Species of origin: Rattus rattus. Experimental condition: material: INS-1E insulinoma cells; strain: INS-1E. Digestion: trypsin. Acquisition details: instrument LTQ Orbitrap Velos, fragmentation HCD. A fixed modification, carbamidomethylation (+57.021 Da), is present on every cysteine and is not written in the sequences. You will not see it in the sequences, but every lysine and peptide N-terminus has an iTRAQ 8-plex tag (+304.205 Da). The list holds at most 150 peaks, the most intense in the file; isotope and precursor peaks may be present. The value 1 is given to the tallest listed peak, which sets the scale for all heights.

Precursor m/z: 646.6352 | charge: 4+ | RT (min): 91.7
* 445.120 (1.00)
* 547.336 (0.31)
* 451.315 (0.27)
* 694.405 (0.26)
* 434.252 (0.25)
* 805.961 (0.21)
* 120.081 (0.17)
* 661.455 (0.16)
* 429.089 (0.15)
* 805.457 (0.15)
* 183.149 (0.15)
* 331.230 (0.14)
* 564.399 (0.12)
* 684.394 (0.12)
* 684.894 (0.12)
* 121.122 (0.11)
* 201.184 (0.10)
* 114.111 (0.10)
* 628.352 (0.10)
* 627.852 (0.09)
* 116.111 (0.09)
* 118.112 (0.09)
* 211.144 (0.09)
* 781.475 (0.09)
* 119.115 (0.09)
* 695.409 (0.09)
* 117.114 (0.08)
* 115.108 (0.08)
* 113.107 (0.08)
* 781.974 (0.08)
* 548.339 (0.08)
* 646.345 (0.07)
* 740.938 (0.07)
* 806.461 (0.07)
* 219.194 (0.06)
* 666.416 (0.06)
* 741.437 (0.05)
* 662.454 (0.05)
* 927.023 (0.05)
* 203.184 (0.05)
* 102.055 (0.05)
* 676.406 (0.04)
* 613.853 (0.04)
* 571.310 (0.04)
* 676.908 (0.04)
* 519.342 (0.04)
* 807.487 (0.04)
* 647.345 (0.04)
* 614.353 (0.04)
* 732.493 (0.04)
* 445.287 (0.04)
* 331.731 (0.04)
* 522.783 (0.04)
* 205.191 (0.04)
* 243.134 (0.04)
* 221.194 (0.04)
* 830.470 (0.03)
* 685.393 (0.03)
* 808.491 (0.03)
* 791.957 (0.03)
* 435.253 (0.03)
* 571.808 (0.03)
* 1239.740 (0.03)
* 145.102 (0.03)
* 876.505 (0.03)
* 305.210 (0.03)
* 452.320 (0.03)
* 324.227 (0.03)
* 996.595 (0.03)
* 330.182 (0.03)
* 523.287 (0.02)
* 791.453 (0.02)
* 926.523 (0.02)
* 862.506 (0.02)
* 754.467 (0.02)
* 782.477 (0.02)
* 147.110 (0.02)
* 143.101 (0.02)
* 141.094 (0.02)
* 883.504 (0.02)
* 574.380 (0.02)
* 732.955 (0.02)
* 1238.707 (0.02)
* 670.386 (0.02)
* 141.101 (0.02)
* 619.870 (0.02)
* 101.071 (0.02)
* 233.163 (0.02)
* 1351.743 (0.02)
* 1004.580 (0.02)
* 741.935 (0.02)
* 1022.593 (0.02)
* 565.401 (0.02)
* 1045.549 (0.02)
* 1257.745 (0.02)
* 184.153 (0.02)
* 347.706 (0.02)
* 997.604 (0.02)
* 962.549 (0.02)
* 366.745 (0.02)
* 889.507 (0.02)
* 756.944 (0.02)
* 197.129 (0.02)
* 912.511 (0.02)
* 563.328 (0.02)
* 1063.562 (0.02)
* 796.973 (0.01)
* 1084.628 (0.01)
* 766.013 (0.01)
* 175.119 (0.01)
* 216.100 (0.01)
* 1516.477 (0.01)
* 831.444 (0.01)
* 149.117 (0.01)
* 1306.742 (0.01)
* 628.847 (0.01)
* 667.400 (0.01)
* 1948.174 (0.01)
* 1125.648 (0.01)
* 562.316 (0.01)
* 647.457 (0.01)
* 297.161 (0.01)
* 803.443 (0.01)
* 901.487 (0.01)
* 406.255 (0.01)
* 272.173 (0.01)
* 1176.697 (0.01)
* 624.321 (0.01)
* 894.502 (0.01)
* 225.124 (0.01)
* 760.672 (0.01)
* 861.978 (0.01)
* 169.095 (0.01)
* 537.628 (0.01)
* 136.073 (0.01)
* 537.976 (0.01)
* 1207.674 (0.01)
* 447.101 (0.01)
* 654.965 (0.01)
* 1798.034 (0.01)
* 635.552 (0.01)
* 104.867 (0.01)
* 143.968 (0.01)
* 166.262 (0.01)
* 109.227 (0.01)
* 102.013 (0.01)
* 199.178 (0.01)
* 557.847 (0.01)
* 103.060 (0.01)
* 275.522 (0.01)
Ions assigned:
451.315 → y1
564.399 → y2
661.455 → y3
331.230 → y3 2+
732.493 → y4
366.745 → y4 2+
883.504 → y5
996.595 → y6
1125.648 → y7
563.328 → y7 2+
1238.707 → y8
619.870 → y8 2+
676.406 → y9 2+
732.955 → y10 2+
781.475 → y11 2+
434.252 → b1
547.336 → b2
694.405 → b3
807.487 → b4
894.502 → b5
1022.593 → b6
667.400 → y9-H2O 2+
876.505 → b5-H2O
1004.580 → b6-H2O
406.255 → a1
519.342 → a2
666.416 → a3
324.227 → int PIL
101.071 → immonium Q
102.055 → immonium E
305.210 → cleaved tag
113.107 → tag reporter
114.111 → tag reporter
115.108 → tag reporter
116.111 → tag reporter
117.114 → tag reporter
118.112 → tag reporter
119.115 → tag reporter
121.122 → tag reporter
103.060 → immonium E M+1
331.731 → y3 2+ M+1
435.253 → b1 M+1
452.320 → y1 M+1
548.339 → b2 M+1
565.401 → y2 M+1
662.454 → y3 M+1
676.908 → y9 2+ M+1
695.409 → b3 M+1
781.974 → y11 2+ M+1
782.477 → y11 2+ M+2
808.491 → b4 M+1
997.604 → y6 M+1
Best hit: EIFLSQPILLELEAPLK plus a sodium ion in place of a proton (+21.982 Da), site not determined
Confidence: fairly high, 90%
Observed mass: 2582.512 Da